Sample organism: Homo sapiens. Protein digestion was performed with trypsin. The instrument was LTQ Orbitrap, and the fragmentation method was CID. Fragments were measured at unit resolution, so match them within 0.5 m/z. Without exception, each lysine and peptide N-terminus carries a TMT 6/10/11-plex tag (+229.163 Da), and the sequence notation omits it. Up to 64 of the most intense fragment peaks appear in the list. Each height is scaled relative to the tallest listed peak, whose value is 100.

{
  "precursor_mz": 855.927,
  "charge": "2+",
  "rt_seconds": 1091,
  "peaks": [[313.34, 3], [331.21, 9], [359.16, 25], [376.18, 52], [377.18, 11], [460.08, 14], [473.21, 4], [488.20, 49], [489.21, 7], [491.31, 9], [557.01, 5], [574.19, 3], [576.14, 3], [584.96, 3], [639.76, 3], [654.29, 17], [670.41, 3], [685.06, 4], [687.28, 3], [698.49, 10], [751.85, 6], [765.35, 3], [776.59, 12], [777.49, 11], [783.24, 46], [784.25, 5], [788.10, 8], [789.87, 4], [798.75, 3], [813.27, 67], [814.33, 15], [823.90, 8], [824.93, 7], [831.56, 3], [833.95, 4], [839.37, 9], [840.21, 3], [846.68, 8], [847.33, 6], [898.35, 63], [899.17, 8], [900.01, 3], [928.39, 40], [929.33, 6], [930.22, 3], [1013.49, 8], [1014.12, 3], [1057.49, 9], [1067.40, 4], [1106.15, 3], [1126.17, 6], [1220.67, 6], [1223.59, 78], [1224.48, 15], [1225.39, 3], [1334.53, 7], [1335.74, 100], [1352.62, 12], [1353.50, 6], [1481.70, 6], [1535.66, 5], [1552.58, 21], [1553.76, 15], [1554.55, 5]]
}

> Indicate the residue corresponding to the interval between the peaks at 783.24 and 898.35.
For a gap of 115.11, the match is aspartate (D), with residue mass 115.03.

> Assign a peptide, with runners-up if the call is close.
1) EEPLDDEYDK (99%)

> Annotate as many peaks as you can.
a1 (331.21) | b1 (359.16) | y1 (376.18) | y1 iso1 (377.18) | a2 (460.08) | y2-H2O (473.21) | b2 (488.20) | b2 iso1 (489.21) | y2 (491.31) | y3 (654.29) | a4 (670.41) | b4 (698.49) | y4-H2O (765.35) | y4 (783.24) | y4 iso1 (784.25) | b5 (813.27) | b5 iso1 (814.33) | y5 (898.35) | y5 iso1 (899.17) | b6 (928.39) | b6 iso1 (929.33) | y6 (1013.49) | b7 (1057.49) | y8 (1223.59) | y8 iso1 (1224.48) | y9-H2O (1334.53) | y9 (1352.62) | y9 iso1 (1353.50)

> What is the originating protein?
Zinc finger MYM-type protein 4 (ZMYM4, Q5VZL5), residues 251 to 260.

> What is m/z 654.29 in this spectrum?
The ion at m/z 654.29 is y3, corresponding to the last 3 residues (YDK), charge 1+.

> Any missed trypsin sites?
Zero.

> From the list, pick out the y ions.
y1, y2, y3, y4, y5, y6, y8 and y9.